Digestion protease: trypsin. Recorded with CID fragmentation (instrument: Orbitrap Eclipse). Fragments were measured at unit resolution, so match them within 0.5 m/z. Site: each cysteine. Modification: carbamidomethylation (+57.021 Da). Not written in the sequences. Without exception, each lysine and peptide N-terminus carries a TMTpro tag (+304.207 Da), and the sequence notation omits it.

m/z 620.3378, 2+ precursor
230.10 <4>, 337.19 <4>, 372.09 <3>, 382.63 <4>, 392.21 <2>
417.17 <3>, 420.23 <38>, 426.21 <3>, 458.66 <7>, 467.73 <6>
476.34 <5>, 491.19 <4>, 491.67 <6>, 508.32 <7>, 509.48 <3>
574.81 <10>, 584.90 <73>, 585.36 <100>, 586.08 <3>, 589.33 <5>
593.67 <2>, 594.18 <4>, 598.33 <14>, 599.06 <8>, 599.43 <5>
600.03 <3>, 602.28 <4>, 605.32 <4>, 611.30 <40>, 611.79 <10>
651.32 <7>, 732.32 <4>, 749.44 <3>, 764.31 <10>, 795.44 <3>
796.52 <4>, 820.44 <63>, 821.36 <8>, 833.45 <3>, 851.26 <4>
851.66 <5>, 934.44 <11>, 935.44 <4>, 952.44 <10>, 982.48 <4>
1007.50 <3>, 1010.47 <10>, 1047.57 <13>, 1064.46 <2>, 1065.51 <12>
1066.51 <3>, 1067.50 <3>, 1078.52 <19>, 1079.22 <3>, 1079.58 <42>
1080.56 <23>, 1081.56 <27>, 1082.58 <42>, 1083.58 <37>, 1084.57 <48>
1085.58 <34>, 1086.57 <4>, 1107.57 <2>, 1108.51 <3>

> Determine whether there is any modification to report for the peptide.
No modification to report.

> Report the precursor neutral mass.
Using (m/z − 1.00728) × 2, the mass is 1238.661 Da.

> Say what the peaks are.
y4 476.34, y5 589.33, y6 749.44, y7 820.44, b1 420.23, b2 491.19, b3 651.32, b4 764.31, b5 851.26, b6 952.44, b7 1065.51, y6-17 732.32, b5-18 833.45, b6-18 934.44, b7-18 1047.57, a1 392.21, precursor-18(2+) 611.30, y7 isotope 821.36, b6-18 isotope 935.44, b7 isotope 1066.51

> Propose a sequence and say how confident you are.
DACLSTIR [99%]